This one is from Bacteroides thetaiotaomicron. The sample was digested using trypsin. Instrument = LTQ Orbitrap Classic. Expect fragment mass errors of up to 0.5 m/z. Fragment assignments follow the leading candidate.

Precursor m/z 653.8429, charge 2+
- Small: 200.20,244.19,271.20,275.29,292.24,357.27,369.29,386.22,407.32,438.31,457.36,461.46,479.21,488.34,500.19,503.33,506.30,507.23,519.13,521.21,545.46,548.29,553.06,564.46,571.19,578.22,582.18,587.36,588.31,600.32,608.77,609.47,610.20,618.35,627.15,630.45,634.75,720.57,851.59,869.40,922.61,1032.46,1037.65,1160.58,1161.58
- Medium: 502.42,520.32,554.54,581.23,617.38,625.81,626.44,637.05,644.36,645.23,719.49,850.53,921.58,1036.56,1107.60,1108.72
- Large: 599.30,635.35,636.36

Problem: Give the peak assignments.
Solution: {"275.29": "y2", "438.31": "y3", "719.49": "y6", "850.53": "y7", "921.58": "y8", "1036.56": "y9", "1107.60": "y10", "554.54": "y10++", "200.20": "b2", "271.20": "b3", "386.22": "b4", "457.36": "b5", "588.31": "b6", "869.40": "b9", "1032.46": "b10", "1160.58": "b11", "630.45": "y5-H2O", "369.29": "b4-NH3", "571.19": "b6-NH3", "720.57": "y6 isotope", "922.61": "y8 isotope", "1037.65": "y9 isotope", "1108.72": "y10 isotope"}

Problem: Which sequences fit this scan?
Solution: {"AQADAMAPIYKK": "99%"}

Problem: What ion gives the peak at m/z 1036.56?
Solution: m/z 1036.56 is labelled y9, which refers to the last 9 residues (DAMAPIYKK), charge 1+.

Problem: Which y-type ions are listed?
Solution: y2, y3, y6, y7, y8, y9 and y10.